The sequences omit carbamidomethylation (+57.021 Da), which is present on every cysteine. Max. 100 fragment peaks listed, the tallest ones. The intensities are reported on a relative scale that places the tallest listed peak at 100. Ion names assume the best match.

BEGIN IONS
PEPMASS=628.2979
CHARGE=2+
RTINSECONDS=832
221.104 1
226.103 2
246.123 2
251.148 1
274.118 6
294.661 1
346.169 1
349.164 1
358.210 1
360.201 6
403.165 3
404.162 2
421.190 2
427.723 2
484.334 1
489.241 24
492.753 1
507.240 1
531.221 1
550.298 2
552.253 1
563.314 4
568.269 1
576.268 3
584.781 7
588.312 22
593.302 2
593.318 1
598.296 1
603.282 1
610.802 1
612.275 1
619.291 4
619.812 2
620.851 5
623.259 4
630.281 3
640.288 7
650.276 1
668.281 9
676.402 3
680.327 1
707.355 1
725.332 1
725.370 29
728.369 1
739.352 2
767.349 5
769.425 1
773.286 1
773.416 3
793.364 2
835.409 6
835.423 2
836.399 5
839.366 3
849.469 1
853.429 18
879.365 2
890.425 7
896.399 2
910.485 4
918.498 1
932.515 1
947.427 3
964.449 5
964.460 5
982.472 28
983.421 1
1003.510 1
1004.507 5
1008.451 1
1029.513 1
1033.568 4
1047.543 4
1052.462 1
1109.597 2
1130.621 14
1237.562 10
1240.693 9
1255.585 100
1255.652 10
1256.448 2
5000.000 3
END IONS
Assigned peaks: a2 at 246.123 | b2 at 274.118 | y5(2+) at 294.661 | y3 at 360.201 | b3 at 403.165 | y4 at 489.241 | b4 at 531.221 | y9-NH3(2+) at 576.268 | y9(2+) at 584.781 | y5 at 588.312 | p-H2O(2+) at 619.291 | a5 at 640.288 | b5-H2O at 650.276 | b5 at 668.281 | y6-H2O at 707.355 | y6 at 725.370 | a6 at 739.352 | b6 at 767.349 | y7-H2O at 835.423 | y7-NH3 at 836.399 | y7 at 853.429 | b7-NH3 at 879.365 | b7 at 896.399 | y8-H2O at 964.460 | y8 at 982.472 | p at 1255.585
Proposed peptide: SWEQHVEGQR, confident, 99%
Modified residues: none; Calculated mass: 1254.5741 Da; Error: +5.6 ppm; Intensity explained: 65%; Backbone bonds with an ion: 7 of 9; Observed mass: 1254.581 Da; Residues the ladder does not order: G8-R10

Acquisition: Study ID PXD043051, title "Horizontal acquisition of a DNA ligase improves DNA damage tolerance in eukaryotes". The sample material stems from Adineta vaga. Proteins were cut into peptides with trypsin. Which instrument? timsTOF Pro.